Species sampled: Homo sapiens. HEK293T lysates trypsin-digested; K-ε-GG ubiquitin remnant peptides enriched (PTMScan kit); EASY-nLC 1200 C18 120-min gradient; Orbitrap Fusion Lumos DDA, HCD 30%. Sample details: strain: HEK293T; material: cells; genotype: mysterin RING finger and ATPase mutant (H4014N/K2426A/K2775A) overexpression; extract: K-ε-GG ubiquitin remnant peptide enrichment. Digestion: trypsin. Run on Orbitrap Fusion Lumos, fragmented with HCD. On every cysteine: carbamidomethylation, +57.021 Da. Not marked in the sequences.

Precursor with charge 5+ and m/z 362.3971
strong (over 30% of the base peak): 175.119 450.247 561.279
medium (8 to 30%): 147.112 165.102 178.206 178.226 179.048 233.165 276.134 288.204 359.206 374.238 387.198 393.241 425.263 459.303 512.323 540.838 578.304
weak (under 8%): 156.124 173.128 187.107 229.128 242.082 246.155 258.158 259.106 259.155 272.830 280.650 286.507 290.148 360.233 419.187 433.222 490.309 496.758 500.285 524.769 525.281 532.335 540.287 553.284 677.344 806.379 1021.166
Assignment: RTELFLK(+114.04)EHDHLR (99%)
Molecular formula: C79H126N26O23
Theoretical neutral mass: 1806.9489 Da
Mass error: +0.1 ppm
Cleavages seen: 10 of 12
Protein match: Golgi SNAP receptor complex member 1 (GOSR1, O95249)
Position in protein: 159-171
Observed mass: 1806.949 Da
Peaks accounted for: 175.119 [y1]; 258.158 [b2]; 288.204 [y2]; 359.206 [a3]; 387.198 [b3]; 425.263 [y3]; 500.285 [b4]; 524.769 [y7++]; 540.287 [y4]; 677.344 [y5]; 806.379 [y6]